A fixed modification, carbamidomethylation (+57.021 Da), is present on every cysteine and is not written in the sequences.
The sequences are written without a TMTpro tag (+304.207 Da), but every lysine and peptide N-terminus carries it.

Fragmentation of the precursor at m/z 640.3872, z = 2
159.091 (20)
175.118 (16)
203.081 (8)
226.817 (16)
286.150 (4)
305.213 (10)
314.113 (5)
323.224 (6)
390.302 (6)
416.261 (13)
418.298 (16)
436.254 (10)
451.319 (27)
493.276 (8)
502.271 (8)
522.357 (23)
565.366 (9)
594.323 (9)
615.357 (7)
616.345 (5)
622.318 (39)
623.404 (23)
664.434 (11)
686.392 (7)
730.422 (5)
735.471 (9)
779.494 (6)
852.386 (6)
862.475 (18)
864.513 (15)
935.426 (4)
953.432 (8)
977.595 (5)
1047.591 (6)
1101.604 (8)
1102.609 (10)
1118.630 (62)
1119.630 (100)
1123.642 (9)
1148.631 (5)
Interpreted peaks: 175.118 -> y1; 286.150 -> y2-17; 305.213 -> intact tag; 390.302 -> a1; 416.261 -> y3; 418.298 -> b1; 565.366 -> b2; 616.345 -> y5; 664.434 -> b3; 735.471 -> b4; 862.475 -> y7; 864.513 -> b5; 977.595 -> b6
Likeliest peptide: IFVAELQR
Assignment confidence: confident, 99%
Mods: only the fixed ones
Formula: C53[13C]7H99N13[15N]2O15
Precursor error: -1.7 ppm
Intensity explained: 24%
Backbone bonds with an ion: 7 of 7
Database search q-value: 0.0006
Neutral mass: 1278.760 Da
Order taken from the database: none

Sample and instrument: The enzyme used for digestion was trypsin. Source instrument: Orbitrap Fusion Lumos.